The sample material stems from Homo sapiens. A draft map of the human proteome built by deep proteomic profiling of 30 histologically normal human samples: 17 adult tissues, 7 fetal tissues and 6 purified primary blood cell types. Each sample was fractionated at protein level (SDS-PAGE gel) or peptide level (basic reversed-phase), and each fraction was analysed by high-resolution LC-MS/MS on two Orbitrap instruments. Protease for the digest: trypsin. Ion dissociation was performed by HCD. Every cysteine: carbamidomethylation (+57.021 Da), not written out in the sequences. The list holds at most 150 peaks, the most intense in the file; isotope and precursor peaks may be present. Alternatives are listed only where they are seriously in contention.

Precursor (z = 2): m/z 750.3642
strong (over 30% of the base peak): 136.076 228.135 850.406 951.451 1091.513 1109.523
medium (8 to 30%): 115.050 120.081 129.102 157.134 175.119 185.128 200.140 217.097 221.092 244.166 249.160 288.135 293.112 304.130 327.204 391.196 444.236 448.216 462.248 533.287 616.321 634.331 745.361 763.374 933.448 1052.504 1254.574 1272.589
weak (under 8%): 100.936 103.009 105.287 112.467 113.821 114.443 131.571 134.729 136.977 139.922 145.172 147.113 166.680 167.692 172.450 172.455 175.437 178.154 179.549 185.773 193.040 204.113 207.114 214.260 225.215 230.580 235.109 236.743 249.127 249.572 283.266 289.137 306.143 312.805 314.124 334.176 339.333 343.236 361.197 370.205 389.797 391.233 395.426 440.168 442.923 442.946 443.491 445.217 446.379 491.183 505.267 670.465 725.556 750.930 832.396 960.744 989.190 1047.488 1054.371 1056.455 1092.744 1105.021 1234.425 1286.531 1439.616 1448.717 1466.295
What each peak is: b1 115.05 | immonium Y 136.08 | y1 175.12 | a2 200.14 | int. YG 221.09 | b2 228.14 | int. TW 288.14 | int. TW 13C 289.14 | int. LYG 334.18 | y2 361.20 | b3 391.20 | y3-H2O 444.24 | y3-NH3 445.22 | b4 448.22 | y3 462.25 | y4 533.29 | y5-H2O 616.32 | y5 634.33 | y6-H2O 745.36 | y6 763.37 | y7-H2O 832.40 | y7 850.41 | y8-H2O 933.45 | y8 951.45 | y9 1052.50 | y10-H2O 1091.51 | y10 1109.52 | y11-H2O 1254.57 | y11 1272.59
Top hit: [Carbamyl]-ALYGTTSETATWR
Confidence: high
Chemical formula: C65H98N18O23
Precursor mass error: +5.7 ppm
Share of listed intensity explained: 60%
Cleavages seen: 12 of 12
Protein: Neprilysin (MME, P08473)
Protein positions: 397-409
Protein's organism: Homo sapiens
Residues whose order the peaks leave open: none